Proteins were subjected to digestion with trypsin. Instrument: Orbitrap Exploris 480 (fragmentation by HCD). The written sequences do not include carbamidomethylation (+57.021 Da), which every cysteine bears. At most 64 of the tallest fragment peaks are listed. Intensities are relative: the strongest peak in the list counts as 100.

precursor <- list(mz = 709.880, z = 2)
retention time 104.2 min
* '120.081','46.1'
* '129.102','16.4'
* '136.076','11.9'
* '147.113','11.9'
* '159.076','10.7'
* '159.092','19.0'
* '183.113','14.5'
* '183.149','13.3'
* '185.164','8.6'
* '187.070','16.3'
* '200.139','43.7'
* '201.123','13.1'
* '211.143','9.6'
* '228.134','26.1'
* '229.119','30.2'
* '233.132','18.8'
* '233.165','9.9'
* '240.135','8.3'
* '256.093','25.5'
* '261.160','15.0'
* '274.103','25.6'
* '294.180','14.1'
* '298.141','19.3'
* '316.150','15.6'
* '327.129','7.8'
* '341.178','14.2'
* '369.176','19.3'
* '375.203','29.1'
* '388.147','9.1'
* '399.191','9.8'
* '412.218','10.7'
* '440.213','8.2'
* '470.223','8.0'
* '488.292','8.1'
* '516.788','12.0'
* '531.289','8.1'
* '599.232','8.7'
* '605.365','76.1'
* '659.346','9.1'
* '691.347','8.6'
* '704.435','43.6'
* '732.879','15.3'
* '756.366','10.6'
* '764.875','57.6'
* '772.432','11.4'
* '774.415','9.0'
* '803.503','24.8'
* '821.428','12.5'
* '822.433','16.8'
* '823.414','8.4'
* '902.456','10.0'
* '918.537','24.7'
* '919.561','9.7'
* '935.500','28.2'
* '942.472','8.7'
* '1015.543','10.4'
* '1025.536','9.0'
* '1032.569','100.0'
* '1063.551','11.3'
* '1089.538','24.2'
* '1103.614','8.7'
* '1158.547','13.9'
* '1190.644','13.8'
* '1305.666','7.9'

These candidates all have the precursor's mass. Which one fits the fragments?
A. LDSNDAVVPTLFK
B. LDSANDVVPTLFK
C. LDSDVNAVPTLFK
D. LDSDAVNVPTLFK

B - LDSANDVVPTLFK.

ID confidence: 99%
Annotated peaks:
mz,ion
120.081,Imm-F
129.102,y1-H2O
147.113,y1
159.076,int SA
201.123,a2
229.119,b2
233.165,int LF-CO
256.093,int DSA-H2O
261.160,int LF
274.103,int DSA
294.180,y2
298.141,b3-H2O
316.150,b3
369.176,b4-H2O
388.147,int DSAN
516.788,y9++
599.232,b6-NH3
605.365,y5
704.435,y6
803.503,y7
918.537,y8
1015.543,y9-NH3
1032.569,y9
1103.614,y10
1190.644,y11
1305.666,y12